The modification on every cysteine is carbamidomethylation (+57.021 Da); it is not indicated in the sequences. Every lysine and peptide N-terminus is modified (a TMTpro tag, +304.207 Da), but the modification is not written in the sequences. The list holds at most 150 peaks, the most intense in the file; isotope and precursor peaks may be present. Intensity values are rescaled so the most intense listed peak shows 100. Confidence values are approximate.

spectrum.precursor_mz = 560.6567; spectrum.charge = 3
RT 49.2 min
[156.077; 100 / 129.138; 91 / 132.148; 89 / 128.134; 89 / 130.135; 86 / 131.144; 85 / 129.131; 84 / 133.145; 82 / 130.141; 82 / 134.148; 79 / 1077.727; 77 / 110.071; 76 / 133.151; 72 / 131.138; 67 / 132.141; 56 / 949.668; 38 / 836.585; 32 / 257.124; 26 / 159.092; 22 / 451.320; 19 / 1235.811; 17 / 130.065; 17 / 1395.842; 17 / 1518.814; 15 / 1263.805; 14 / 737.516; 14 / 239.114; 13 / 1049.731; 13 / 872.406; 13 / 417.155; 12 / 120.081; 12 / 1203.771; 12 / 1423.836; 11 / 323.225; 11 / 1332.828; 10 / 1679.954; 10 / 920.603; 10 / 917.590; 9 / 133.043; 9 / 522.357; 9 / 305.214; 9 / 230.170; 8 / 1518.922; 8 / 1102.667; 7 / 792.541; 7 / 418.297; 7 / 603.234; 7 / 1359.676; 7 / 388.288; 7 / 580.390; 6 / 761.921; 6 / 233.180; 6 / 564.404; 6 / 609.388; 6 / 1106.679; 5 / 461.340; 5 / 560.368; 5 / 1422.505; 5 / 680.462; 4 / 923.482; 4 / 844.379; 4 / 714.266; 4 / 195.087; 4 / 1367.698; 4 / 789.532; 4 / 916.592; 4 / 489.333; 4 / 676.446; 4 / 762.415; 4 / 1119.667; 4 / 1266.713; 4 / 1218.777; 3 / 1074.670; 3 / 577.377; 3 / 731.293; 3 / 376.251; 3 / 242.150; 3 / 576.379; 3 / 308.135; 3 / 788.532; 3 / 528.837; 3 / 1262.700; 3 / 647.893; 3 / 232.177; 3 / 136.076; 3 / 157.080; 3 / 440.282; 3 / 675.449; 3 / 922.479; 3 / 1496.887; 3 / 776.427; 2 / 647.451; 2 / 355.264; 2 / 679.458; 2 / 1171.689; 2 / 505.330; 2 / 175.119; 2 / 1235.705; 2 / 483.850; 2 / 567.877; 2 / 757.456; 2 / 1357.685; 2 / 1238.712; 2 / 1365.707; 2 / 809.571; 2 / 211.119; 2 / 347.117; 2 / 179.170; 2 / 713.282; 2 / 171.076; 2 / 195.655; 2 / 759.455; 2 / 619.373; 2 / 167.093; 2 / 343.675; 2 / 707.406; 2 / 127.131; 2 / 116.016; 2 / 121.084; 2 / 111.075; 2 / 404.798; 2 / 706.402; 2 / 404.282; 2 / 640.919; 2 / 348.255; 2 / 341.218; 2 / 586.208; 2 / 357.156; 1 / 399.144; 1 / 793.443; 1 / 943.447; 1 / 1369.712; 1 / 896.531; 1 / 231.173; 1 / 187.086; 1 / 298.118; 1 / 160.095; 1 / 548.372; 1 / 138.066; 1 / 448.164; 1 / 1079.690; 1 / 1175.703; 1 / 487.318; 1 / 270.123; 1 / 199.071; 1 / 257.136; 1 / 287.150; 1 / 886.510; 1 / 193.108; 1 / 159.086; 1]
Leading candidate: KVIQWCTH
Confidence: confident, 99%
Mods: only the fixed ones; Chemical formula: C64[13C]14H124N16[15N]4O18S; Calculated mass: 1678.9474 Da; Precursor mass error: +0.5 ppm; Backbone bonds with an ion: 7 of 7
Annotation: [(110.071, "imm H"), (111.075, "imm H 13C"), (127.131, "tag reporter"), (128.134, "tag reporter"), (129.131, "tag reporter"), (129.138, "tag reporter"), (130.135, "tag reporter"), (130.141, "tag reporter"), (131.138, "tag reporter"), (131.144, "tag reporter"), (132.141, "tag reporter"), (132.148, "tag reporter"), (133.043, "imm C(cam)"), (133.145, "tag reporter"), (133.151, "tag reporter"), (134.148, "tag reporter"), (138.066, "y1-H2O"), (156.077, "y1"), (157.080, "y1 13C"), (159.092, "imm W"), (160.095, "imm W 13C"), (239.114, "y2-H2O"), (242.150, "internal IQ"), (257.124, "y2"), (305.214, "tag ion"), (341.218, "internal VIQ"), (347.117, "internal WC"), (399.144, "y3-H2O"), (417.155, "y3"), (448.164, "internal WCT"), (603.234, "y4"), (713.282, "y5-H2O"), (714.266, "y5-NH3"), (731.293, "y5"), (737.516, "b1"), (836.585, "b2"), (844.379, "y6"), (943.447, "y7"), (949.668, "b3"), (1049.731, "a4"), (1077.727, "b4"), (1235.811, "a5"), (1263.805, "b5"), (1395.842, "a6"), (1423.836, "b6"), (1679.954, "parent")]

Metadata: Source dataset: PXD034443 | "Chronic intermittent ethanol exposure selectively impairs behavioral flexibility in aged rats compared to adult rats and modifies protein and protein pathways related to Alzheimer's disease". The sample originates from Rattus norvegicus. Sample conditions: material: hippocampus; time: aged (70 weeks old at start); tmt mix: ethanol gavage and water gavage rats; fraction: 18. Proteins were cut into peptides with trypsin. What were the spectra measured on? Q Exactive HF.